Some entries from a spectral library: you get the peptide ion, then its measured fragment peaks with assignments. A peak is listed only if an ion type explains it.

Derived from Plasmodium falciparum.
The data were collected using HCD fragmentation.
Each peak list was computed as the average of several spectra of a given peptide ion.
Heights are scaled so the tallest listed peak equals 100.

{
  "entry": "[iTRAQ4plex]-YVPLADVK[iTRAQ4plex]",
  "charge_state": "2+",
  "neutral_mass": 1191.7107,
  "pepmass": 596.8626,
  "peak_mz": [145.108,183.149,211.144,280.178,291.215,308.173,390.283,397.208,407.241,496.276,505.309,576.348,689.432,786.484,803.442,885.553],
  "rel": [27,7,6,6,53,11,100,9,5,10,17,24,10,91,9,11],
  "ann": ["cleaved tag","PL-28 internal","PL internal","a1","y1","b1","y2","PLAD internal","b2","PLADV internal","y3","y4","y5","y6","b6","y7"]
}
Confidence in the match: 0.99

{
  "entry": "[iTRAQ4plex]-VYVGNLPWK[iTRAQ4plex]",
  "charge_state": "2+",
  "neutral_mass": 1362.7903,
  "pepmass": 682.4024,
  "peak_mz": [136.076,145.109,159.092,216.183,235.145,244.179,263.140,271.141,285.157,291.216,379.248,407.242,477.296,478.319,506.311,563.333,574.349,649.381,673.893,677.377,687.434,762.467,790.461,801.478,858.499,957.568,1120.631],
  "rel": [15,50,4,14,3,22,3,4,4,68,3,22,15,6,14,8,100,4,3,25,10,3,13,4,23,11,13],
  "ann": ["imm. Y","cleaved tag","imm. W","a1","YV-28 internal","b1","YV internal","VGN internal","GNL internal","y1","a2","b2","y2","a3","b3","b4","y3","a5","parent-17^2","b5","y4","a6","b6","y5","y6","y7","y8"]
}
Confidence in the match: 0.99

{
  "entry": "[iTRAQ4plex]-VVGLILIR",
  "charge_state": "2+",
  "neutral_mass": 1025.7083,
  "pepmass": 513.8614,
  "peak_mz": [145.109,158.092,175.119,199.180,216.182,227.175,244.177,270.181,284.197,288.203,384.261,400.268,401.290,598.440,626.436,627.450,684.477,739.519,783.545],
  "rel": [19,6,9,4,4,3,6,3,3,3,4,14,7,3,26,12,65,7,100],
  "ann": ["cleaved tag","y1-17","y1","LI-28 internal","a1","LI internal","b1","VGL internal","GLI internal","y2","y3-17","b3","y3","a5","b5","y5","y6","b6","y7"]
}
Confidence in the match: 0.99